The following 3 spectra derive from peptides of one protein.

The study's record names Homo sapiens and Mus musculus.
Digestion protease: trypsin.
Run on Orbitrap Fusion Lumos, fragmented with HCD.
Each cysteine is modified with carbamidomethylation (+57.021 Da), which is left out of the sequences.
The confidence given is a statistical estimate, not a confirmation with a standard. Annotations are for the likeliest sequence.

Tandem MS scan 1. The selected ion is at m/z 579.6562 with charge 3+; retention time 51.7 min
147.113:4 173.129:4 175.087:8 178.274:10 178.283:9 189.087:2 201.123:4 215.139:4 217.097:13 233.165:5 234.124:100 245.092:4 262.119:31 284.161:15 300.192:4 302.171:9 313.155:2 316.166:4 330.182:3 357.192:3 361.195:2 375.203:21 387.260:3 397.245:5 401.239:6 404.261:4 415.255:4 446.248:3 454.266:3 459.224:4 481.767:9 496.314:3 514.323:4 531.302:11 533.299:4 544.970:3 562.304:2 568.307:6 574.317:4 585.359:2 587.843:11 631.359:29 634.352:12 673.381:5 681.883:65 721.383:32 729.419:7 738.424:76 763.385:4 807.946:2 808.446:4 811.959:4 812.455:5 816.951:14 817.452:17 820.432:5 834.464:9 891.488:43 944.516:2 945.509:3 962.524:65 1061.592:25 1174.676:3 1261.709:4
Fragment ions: 147.113 = y1, 173.129 = internal SL-CO, 189.087 = internal TS, 201.123 = internal SL, 215.139 = internal LT, 234.124 = a2, 245.092 = b2-NH3, 262.119 = b2, 284.161 = internal LTS-H2O, 300.192 = internal SLV, 302.171 = internal LTS, 357.192 = b3-H2O, 361.195 = y6++, 375.203 = b3, 401.239 = internal TSLV, 404.261 = y3, 415.255 = internal LTSL, 446.248 = y8++, 459.224 = b4-NH3, 481.767 = y9++, 531.302 = y10++, 533.299 = y4, 587.843 = y11++, 631.359 = y12++, 634.352 = y5, 681.883 = y13++, 721.383 = y6, 729.419 = y14-H2O++, 738.424 = y14++, 811.959 = y15++, 812.455 = y15++ isotope, 834.464 = y7, 891.488 = y8, 944.516 = y9-H2O, 962.524 = y9, 1061.592 = y10, 1174.676 = y11, 1261.709 = y12
Plausible peptides: {"NFLTSLVAGLSTERTK": "99%"}

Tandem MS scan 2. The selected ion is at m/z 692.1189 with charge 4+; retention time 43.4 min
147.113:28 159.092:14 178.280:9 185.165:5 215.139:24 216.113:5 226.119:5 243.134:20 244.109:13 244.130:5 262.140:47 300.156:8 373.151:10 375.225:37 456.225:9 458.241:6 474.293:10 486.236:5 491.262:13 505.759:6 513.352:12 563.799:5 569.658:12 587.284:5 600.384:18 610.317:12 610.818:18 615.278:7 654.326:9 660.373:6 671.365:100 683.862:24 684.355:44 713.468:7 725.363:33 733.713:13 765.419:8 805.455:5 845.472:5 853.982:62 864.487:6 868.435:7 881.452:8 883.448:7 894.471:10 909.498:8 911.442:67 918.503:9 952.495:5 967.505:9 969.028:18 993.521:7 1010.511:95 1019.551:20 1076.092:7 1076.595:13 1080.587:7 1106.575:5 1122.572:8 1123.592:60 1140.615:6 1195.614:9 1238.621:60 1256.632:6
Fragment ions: 147.113 = y1, 159.092 = imm W, 215.139 = a2, 243.134 = b2, 300.156 = b3, 373.151 = internal EGW, 458.241 = a4, 486.236 = b4, 513.352 = y4, 569.658 = y16+++, 587.284 = a5, 600.384 = y5, 615.278 = b5, 713.468 = y6, 805.455 = y15++, 845.472 = y16-NH3++, 853.982 = y16++, 909.498 = y17-H2O++, 918.503 = y17++, 969.028 = y18++, 1019.551 = y19++, 1076.092 = y20++, 1076.595 = y20++ isotope, 1140.615 = y21++
Plausible peptides: {"IEGWELTTEPSLTHNSSGLLSPLRK": "99%"}

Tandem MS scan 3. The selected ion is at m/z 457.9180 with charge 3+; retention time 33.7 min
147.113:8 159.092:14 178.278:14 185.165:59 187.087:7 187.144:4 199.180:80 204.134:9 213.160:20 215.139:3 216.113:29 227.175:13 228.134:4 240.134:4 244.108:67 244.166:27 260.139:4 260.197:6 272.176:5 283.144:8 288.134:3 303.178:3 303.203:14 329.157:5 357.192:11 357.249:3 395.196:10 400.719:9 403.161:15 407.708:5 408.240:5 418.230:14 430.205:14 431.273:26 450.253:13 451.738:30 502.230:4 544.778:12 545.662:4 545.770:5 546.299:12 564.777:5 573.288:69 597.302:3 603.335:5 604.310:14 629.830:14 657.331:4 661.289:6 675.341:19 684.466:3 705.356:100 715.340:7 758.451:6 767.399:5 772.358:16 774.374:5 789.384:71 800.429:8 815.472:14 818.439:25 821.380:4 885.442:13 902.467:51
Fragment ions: 147.113 = y1, 159.092 = imm W, 199.180 = a2, 216.113 = internal GW-CO, 227.175 = b2, 228.134 = internal LN, 244.108 = internal GW, 357.192 = internal IGW, 395.196 = y6++, 431.273 = y3, 451.738 = y7++, 544.778 = y8++, 546.299 = y4, 564.777 = y9-NH3++, 573.288 = y9++, 604.310 = b10-H2O++, 629.830 = y10++, 657.331 = y5-H2O, 675.341 = y5, 772.358 = y6-NH3, 789.384 = y6, 885.442 = y7-NH3, 902.467 = y7
Plausible peptides: {"LIGWLNEDQRK": "99%"}

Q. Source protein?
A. E3 ubiquitin-protein ligase listerin (LTN1, O94822, Homo sapiens).